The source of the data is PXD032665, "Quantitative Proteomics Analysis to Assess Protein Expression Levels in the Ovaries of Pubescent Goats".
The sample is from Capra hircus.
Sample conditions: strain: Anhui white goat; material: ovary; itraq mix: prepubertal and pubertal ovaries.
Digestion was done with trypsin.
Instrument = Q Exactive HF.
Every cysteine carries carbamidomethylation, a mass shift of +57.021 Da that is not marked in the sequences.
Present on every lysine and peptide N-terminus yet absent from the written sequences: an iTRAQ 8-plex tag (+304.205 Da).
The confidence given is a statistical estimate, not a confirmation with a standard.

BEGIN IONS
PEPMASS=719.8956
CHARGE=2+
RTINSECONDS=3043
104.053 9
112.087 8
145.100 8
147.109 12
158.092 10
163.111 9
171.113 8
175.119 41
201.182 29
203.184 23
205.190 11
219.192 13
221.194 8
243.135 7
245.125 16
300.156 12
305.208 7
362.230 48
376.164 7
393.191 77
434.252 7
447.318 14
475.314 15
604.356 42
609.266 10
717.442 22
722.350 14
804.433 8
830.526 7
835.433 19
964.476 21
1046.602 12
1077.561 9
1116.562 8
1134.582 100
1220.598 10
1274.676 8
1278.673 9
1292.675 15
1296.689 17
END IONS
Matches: {"GIEILTDMSR": 0.99}
PTMs: only the fixed ones | Elemental formula: C54[13C]7H107N16[15N]O20S | Explained intensity: 56% | Bonds covered: 7 of 9 | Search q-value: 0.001
Peak annotations: 175.119 is y1, 393.191 is y3, 609.266 is y5, 722.350 is y6, 835.433 is y7, 964.476 is y8, 1077.561 is y9, 362.230 is b1, 475.314 is b2, 604.356 is b3, 717.442 is b4, 830.526 is b5, 1046.602 is b7, 158.092 is y1-NH3, 245.125 is y2-NH3, 376.164 is y3-NH3, 447.318 is a2, 243.135 is internal IE, 104.053 is imm(M), 112.087 is imm(R-NH3)